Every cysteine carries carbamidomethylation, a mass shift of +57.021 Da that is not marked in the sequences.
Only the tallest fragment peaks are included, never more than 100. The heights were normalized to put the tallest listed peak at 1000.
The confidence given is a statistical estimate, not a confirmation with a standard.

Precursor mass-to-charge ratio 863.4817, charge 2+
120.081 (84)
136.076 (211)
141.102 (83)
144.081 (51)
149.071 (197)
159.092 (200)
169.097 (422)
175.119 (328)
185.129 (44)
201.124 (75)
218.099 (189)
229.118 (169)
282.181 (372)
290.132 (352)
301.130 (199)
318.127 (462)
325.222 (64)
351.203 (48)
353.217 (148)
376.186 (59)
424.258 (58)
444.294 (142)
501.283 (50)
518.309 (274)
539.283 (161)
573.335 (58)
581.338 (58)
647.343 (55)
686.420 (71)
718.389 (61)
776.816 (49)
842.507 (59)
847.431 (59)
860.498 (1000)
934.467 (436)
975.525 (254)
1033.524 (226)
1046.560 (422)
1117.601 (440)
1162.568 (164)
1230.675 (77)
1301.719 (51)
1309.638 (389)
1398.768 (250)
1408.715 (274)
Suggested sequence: LDVPALAADPVSAAFIR 0.99
Modified residues: none
Molecular formula: C79H128N20O23
Calculated monoisotopic mass: 1724.9461 Da
Mass error: +1.6 ppm
Intensity explained: 44%
Backbone bonds with an ion: 9 of 16
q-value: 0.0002
Observed mass: 1724.949 Da
Residues the ladder does not order: L1-D2, P10-I16
Fragment ions:
mz,ion
175.119,y1
860.498,y8
975.525,y9
1046.560,y10
1117.601,y11
1230.675,y12
1301.719,y13
1398.768,y14
229.118,b2
201.124,a2
282.181,int. PAL
353.217,int. PALA
424.258,int. PALAA
539.283,int. PALAAD
120.081,immonium F
Further peaks fit a co-eluting peptide: WMVFEVSEAEPFVR, 2+, precursor 863.42. Ions: b2 318.127, y4 518.309, y6 718.389, y7 847.431, y8 934.467, y9 1033.524, y10 1162.568, y11 1309.638, y12 1408.715

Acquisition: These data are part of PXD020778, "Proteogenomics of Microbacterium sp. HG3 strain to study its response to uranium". Sample: Microbacterium sp. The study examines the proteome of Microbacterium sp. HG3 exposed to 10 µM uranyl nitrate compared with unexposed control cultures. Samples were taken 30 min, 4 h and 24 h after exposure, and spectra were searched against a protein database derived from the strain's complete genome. Experimental condition: strain: HG3. Enzymatic digestion was performed using trypsin. What were the spectra measured on? Q Exactive HF.